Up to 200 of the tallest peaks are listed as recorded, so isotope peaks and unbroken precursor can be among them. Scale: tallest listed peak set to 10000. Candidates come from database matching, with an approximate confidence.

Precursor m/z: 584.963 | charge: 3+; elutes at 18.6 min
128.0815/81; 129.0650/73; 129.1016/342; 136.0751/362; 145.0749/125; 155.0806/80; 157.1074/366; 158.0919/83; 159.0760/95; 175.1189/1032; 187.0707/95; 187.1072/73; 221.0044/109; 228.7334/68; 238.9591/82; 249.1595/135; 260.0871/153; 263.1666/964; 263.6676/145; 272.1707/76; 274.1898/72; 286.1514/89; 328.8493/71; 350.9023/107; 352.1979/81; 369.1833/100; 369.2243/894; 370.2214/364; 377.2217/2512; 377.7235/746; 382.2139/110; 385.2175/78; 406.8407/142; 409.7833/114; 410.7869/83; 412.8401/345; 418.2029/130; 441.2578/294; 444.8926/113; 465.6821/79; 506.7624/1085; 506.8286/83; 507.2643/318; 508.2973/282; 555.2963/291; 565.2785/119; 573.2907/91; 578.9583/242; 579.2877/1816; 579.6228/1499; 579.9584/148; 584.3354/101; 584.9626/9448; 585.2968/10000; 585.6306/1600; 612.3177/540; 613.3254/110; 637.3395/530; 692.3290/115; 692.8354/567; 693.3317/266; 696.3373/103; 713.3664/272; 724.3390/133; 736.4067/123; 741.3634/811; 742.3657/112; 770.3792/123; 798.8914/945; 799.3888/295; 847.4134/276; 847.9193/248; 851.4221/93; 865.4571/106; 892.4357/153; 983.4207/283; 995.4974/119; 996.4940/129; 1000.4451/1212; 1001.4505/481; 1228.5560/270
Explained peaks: 157.1074 (y1-H2O) | 158.0919 (y1-NH3) | 159.0760 (internal GE-CO) | 175.1189 (y1) | 187.0707 (internal GE) | 260.0871 (internal SGD) | 263.1666 (y4++) | 263.6676 (y4++ isotope) | 272.1707 (y2) | 286.1514 (internal ER) | 352.1979 (y3-NH3) | 369.2243 (y3) | 370.2214 (b4) | 377.2217 (y6++) | 377.7235 (y6++ isotope) | 385.2175 (internal VER) | 441.2578 (b5) | 506.7624 (y9++) | 507.2643 (y9++ isotope) | 508.2973 (y4-NH3) | 555.2963 (b6) | 578.9583 (parent-H2O+++) | 579.2877 (parent-NH3+++) | 579.6228 (parent-NH3+++ isotope) | 579.9584 (parent-NH3+++ 2nd isotope) | 584.9626 (parent+++) | 585.2968 (parent+++ isotope) | 585.6306 (parent+++ 2nd isotope) | 612.3177 (b7) | 613.3254 (b7 isotope) | 637.3395 (y5-NH3) | 692.3290 (y13++) | 692.8354 (b14++) | 693.3317 (b14++ isotope) | 713.3664 (a8) | 724.3390 (b8-NH3) | 736.4067 (y6-NH3) | 741.3634 (b8) | 742.3657 (b8 isotope) | 770.3792 (y15++) | 798.8914 (y16++) | 799.3888 (y16++ isotope) | 983.4207 (b11-NH3) | 995.4974 (y9-NH3) | 996.4940 (y9-NH3 isotope) | 1000.4451 (b11) | 1001.4505 (b11 isotope) | 1228.5560 (b13)
Peptide: RGGVANGESGDVERPPR
P(correct): 99%
PTMs: none
Elemental formula: C70H117N27O26
Monoisotopic mass: 1751.8663 Da
Intensity explained: 91%
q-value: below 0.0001
Neutral mass: 1751.867 Da

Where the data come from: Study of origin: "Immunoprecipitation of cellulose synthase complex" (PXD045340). The sample under study is from Arabidopsis thaliana. The sample: material: seedlings; genotype: expressing LTi6b-GFP; treatment: control bait LTi6b-GFP; time: 10 days old; extract: GFP-Trap immunoprecipitation, on-bead trypsin digest. Digest: trypsin. Instrument = Q Exactive; fragmentation = HCD.